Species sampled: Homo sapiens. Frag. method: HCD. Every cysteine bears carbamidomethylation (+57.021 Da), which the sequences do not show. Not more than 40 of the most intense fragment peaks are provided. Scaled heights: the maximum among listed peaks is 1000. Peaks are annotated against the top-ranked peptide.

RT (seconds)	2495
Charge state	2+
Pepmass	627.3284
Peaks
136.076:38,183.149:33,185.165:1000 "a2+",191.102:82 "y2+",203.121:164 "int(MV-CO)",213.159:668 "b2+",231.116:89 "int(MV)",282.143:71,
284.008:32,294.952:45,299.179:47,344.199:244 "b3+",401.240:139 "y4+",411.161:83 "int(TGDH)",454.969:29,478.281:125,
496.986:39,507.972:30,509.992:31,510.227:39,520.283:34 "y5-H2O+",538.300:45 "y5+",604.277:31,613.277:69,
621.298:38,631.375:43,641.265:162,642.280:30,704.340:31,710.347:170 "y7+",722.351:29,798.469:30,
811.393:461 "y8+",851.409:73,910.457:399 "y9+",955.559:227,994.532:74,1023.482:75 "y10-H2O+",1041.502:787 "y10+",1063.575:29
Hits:
#1 VIMVTGDHPITA (secure)
Modified residues: none
Monoisotopic mass: 1252.6486 Da
Precursor mass error: -5.0 ppm